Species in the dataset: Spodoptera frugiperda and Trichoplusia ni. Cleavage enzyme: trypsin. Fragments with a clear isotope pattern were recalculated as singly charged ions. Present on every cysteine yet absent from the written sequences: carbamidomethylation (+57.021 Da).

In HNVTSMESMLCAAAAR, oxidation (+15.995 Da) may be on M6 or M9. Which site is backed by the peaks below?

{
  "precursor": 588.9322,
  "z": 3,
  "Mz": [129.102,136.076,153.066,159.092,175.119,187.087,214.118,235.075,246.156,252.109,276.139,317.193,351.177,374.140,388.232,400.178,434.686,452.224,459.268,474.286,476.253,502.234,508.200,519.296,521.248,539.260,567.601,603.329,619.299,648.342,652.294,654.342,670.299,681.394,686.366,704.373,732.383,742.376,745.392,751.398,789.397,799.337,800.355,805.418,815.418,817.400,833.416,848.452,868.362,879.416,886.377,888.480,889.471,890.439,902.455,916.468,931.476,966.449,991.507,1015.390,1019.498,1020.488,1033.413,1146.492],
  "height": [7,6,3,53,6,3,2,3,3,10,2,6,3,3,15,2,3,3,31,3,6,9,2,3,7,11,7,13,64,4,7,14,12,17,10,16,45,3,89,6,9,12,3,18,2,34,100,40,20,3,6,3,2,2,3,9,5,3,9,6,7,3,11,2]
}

site: M9 | peptide: HNVTSMESM[Oxidation]LCAAAAR. b6 at 670.299, b7 at 799.337 and b8 at 886.377 will fit M9 but will not fit M6.

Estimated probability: 99%
Marked peaks: [(175.119, "y1"), (246.156, "y2"), (317.193, "y3"), (388.232, "y4"), (459.268, "y5"), (619.299, "y6"), (732.383, "y7"), (879.416, "y8"), (966.449, "y9"), (252.109, "b2"), (351.177, "b3"), (452.224, "b4"), (539.260, "b5"), (670.299, "b6"), (799.337, "b7"), (400.178, "b7++"), (886.377, "b8"), (1033.413, "b9"), (1146.492, "b10"), (815.418, "y8-CH4SO"), (902.455, "y9-CH4SO"), (521.248, "b5-H2O"), (652.294, "b6-H2O"), (868.362, "b8-H2O"), (434.686, "b8-H2O++"), (1015.390, "b9-H2O"), (508.200, "b9-H2O++"), (567.601, "parent-CH4SO+++"), (214.118, "internal-AAA")]